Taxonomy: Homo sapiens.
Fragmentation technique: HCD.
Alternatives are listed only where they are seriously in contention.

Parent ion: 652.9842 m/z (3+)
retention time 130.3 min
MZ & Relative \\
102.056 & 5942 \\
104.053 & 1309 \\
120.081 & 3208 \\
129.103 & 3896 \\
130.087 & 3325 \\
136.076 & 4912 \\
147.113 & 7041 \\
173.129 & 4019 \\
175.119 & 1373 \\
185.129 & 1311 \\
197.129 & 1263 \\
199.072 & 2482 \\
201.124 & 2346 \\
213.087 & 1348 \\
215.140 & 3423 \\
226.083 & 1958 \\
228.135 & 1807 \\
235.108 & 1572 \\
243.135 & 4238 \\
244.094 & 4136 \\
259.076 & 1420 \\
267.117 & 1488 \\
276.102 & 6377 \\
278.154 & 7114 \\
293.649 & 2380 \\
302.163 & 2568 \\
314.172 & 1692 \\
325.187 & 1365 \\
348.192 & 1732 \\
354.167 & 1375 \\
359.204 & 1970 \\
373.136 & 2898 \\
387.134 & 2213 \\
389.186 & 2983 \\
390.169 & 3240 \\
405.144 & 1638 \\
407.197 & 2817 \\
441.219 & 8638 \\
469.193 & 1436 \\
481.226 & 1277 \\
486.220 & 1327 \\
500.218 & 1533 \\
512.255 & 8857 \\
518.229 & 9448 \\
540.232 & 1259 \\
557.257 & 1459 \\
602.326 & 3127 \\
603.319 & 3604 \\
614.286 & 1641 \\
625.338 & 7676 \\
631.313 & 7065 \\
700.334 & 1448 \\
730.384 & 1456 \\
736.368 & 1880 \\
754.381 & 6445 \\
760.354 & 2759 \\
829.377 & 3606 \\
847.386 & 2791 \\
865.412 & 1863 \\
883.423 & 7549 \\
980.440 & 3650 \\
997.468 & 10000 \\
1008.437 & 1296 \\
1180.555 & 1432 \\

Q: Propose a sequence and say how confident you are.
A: LEM(ox)QIESLNEELAYMK (confidence 0.99)

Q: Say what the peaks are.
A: 102.056 (immonium E); 104.053 (immonium M); 129.103 (y1-H2O); 130.087 (y1-NH3); 136.076 (immonium Y); 147.113 (y1); 173.129 (int. SL-CO); 185.129 (int. LA); 201.124 (int. SL); 215.140 (a2); 226.083 (int. NE-H2O); 228.135 (int. LN); 235.108 (int. AY); 243.135 (b2); 244.094 (int. NE); 276.102 (int. M(ox)Q); 278.154 (y2); 314.172 (int. ELA); 348.192 (int. LAY); 373.136 (int. NEE); 387.134 (int. EM(ox)Q-H2O); 389.186 (int. M(ox)QI); 390.169 (b3); 405.144 (int. EM(ox)Q); 441.219 (y3); 486.220 (int. LNEE); 500.218 (b4-H2O); 512.255 (y4); 518.229 (b4); 603.319 (a5); 614.286 (b5-NH3); 625.338 (y5); 631.313 (b5); 736.368 (y6-H2O); 754.381 (y6); 760.354 (b6); 829.377 (b7-H2O); 847.386 (b7); 865.412 (y7-H2O); 883.423 (y7); 980.440 (y8-NH3); 997.468 (y8); 1180.555 (y10-NH3)

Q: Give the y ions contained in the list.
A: y1, y2, y3, y4, y5, y6, y7 and y8.

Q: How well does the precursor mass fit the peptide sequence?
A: We calculate m/z 652.9813, so the error is +4.5 ppm.

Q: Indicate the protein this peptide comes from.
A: Keratin, type I cytoskeletal 12 (KRT12, Q99456), residues 249 to 264; it is shared, with other genes numbering 1.